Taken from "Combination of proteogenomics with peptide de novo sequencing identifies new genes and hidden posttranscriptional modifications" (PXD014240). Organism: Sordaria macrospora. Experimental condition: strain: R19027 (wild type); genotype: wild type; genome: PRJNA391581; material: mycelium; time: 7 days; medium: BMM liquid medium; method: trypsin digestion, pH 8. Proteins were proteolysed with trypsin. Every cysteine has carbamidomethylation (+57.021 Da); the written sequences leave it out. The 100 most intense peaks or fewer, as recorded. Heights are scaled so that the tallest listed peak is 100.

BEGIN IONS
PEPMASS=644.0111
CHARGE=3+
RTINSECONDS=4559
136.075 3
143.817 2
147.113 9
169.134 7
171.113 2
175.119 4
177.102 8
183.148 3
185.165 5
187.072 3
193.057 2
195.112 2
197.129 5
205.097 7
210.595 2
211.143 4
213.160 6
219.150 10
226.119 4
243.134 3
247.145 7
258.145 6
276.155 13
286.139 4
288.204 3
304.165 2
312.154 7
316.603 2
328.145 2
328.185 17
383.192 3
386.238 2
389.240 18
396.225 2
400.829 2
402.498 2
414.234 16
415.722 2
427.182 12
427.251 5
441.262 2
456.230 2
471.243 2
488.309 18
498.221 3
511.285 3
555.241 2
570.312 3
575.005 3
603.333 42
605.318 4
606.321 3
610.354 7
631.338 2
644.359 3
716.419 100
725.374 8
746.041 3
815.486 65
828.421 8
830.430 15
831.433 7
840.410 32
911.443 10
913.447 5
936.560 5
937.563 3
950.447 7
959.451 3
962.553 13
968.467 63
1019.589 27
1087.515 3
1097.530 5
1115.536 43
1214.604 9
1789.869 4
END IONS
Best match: KVGEPVDDAGFVLDVLEK [99%]
Mods: none
Chemical formula: C87H140N20O29
Calculated monoisotopic mass: 1929.0095 Da
Explained intensity: 83%
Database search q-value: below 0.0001
Taxon: Sordaria macrospora
Order taken from the database: K1-E4
Peak identities:
147.113 y1
169.134 int(PV-28)
177.102 int(GF-28)
185.165 int(VL-28)
187.072 int(GE)
197.129 int(PV)
205.097 int(GF)
211.143 b2-17
213.160 int(VL)
243.134 int(LE)
247.145 b5-18^2
258.145 y2-18
276.155 y2
286.139 int(VGE)
304.165 int(GFV)
312.154 int(PVD)
328.185 int(VLD)
383.192 int(VGEP)
386.238 a4
389.240 y3
396.225 b4-18
414.234 b4
427.182 int(PVDD)
456.230 b9^2
488.309 y4
498.221 int(PVDDA)
511.285 b5
555.241 int(PVDDAG)
603.333 y5
610.354 b6
716.419 y6
725.374 b7
815.486 y7
840.410 b8
911.443 b9
950.447 b10-18
962.553 y8
968.467 b10
1019.589 y9
1097.530 b11-18
1115.536 b11
1214.604 b12